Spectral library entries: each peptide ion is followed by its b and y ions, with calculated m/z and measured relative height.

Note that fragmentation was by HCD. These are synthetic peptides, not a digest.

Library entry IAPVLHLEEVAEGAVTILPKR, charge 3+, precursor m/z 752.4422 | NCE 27
1172.667 <14> [b11]
1083.652 <13> [y10]
1036.099 <45> [y19^2]
1002.562 <16> [b9]
954.609 <28> [y9]
881.497 <57> [y16^2]
826.551 <35> [y7]
756.425 <21> [y14^2]
727.482 <100> [y6]
715.388 <41> [b14^2]
679.869 <36> [b13^2]
626.435 <23> [y5]
551.319 <14> [b10^2]
513.351 <46> [y4]
477.808 <22> [y9^2]
413.779 <26> [y7^2]
400.267 <35> [y3]
381.250 <14> [b4]
364.245 <22> [y6^2]
185.128 <19> [b2]
175.119 <10> [y1]

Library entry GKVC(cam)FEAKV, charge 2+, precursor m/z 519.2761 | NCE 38
920.466 <1> [b8]
852.428 <16> [y7]
792.371 <9> [b7]
753.360 <32> [y6]
721.334 <9> [b6]
593.329 <13> [y5]
592.291 <7> [b5]
490.765 <1> [y8^2]
446.261 <11> [y4]
445.223 <12> [b4]
377.184 <1> [y6^2]
317.218 <31> [y3]
285.192 <38> [b3]
246.181 <46> [y2]
186.124 <100> [b2]
118.086 <10> [y1]

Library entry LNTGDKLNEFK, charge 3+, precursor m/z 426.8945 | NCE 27
1051.542 <1> [y9]
950.494 <10> [y8]
893.473 <4> [y7]
778.446 <7> [y6]
650.351 <15> [y5]
629.325 <3> [b6]
583.296 <69> [y10^2]
566.785 <6> [b10^2]
537.267 <14> [y4]
526.275 <100> [y9^2]
501.230 <1> [b5]
475.751 <29> [y8^2]
447.240 <7> [y7^2]
423.224 <3> [y3]
389.727 <5> [y6^2]
329.182 <2> [b3]
325.679 <1> [y5^2]
294.181 <34> [y2]
228.134 <21> [b2]
147.113 <17> [y1]

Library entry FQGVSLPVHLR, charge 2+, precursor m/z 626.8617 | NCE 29
1105.648 <1> [y10]
977.589 <100> [y9]
965.520 <1> [b9]
920.568 <10> [y8]
821.499 <74> [y7]
734.467 <13> [y6]
632.340 <2> [b6]
621.383 <65> [y5]
553.327 <5> [y10^2]
524.330 <1> [y4]
519.256 <1> [b5]
489.298 <6> [y9^2]
460.787 <1> [y8^2]
432.224 <5> [b4]
425.262 <6> [y3]
367.737 <1> [y6^2]
333.156 <28> [b3]
311.195 <1> [y5^2]
288.203 <6> [y2]
276.134 <43> [b2]
175.119 <6> [y1]

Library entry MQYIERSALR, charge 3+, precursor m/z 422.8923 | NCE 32
568.315 <50> [y9^2]
504.285 <100> [y8^2]
446.272 <7> [y4]
422.754 <26> [y7^2]
366.212 <7> [y6^2]
359.240 <2> [y3]
301.690 <10> [y5^2]
288.203 <9> [y2]
260.106 <8> [b2]
175.119 <34> [y1]

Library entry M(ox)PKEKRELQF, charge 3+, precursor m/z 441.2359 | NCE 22
587.833 <15> [y9^2]
578.811 <100> [b9^2]
539.306 <4> [y8^2]
514.781 <9> [b8^2]
502.233 <2> [b4]
475.259 <2> [y7^2]
458.239 <1> [b7^2]
410.737 <2> [y6^2]
393.718 <1> [b6^2]
294.145 <1> [y2]
245.095 <1> [b2]
166.086 <35> [y1]

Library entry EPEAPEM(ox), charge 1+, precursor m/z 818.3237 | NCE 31
689.281 <1> [y6]
653.278 <1> [b6]
524.235 <1> [b5]
463.186 <16> [y4]
427.182 <4> [b4]
392.149 <100> [y3]
295.096 <3> [y2]
227.103 <15> [b2]
166.053 <3> [y1]

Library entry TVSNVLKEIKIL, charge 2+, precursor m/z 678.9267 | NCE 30
1156.730 <41> [y10]
984.572 <60> [b9]
871.488 <43> [b8]
856.587 <24> [y7]
743.503 <22> [y6]
628.403 <9> [y11^2]
613.379 <70> [b11^2]
578.869 <38> [y10^2]
501.267 <27> [b5]
402.198 <19> [b4]
373.281 <25> [y3]
288.155 <10> [b3]
245.186 <55> [y2]
201.123 <100> [b2]
132.102 <49> [y1]

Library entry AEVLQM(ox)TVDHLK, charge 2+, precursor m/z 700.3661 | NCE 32
1253.620 <2> [b11]
1199.645 <9> [y10]
1140.535 <3> [b10]
1100.577 <30> [y9]
1003.477 <1> [b9]
987.493 <32> [y8]
888.450 <3> [b8]
859.434 <37> [y7]
712.399 <25> [y6]
688.333 <2> [b6]
664.848 <3> [y11^2]
611.351 <9> [y5]
600.326 <16> [y10^2]
550.792 <24> [y9^2]
541.298 <4> [b5]
512.283 <18> [y4]
494.250 <12> [y8^2]
413.239 <9> [b4]
397.256 <24> [y3]
300.155 <80> [b3]
260.197 <10> [y2]
201.087 <100> [b2]
147.113 <13> [y1]

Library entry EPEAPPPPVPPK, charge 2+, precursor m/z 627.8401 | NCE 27
1028.578 <4> [y10]
914.462 <3> [b9]
899.535 <7> [y9]
828.498 <100> [y8]
731.445 <22> [y7]
634.392 <12> [y6]
563.319 <3> [y11^2]
537.340 <1> [y5]
524.235 <1> [b5]
450.271 <2> [y9^2]
427.182 <5> [b4]
414.753 <48> [y8^2]
366.226 <3> [y7^2]
356.145 <2> [b3]
341.218 <24> [y3]
317.700 <2> [y6^2]
244.166 <2> [y2]
227.103 <3> [b2]
147.113 <1> [y1]

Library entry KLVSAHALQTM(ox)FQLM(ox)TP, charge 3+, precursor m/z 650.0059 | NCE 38
1049.610 <6> [b10]
948.562 <10> [b9]
820.504 <8> [b8]
736.390 <8> [b13^2]
707.420 <12> [b7]
672.361 <7> [b12^2]
636.383 <6> [b6]
598.826 <26> [b11^2]
525.309 <12> [b10^2]
474.785 <7> [b9^2]
354.214 <6> [b7^2]
318.695 <15> [b6^2]
242.186 <15> [b2]
217.118 <26> [y2]
116.071 <100> [y1]

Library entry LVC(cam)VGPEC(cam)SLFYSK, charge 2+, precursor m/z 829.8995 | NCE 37
1446.639 <4> [y12]
1286.609 <10> [y11]
1187.540 <55> [y10]
1130.519 <25> [y9]
1033.466 <8> [y8]
904.423 <24> [y7]
744.393 <22> [y6]
657.361 <18> [y5]
594.274 <4> [y10^2]
565.763 <11> [y9^2]
544.277 <57> [y4]
529.280 <1> [b5]
517.237 <1> [y8^2]
472.259 <1> [b4]
397.208 <45> [y3]
373.190 <100> [b3]
234.145 <54> [y2]
213.160 <65> [b2]
147.113 <18> [y1]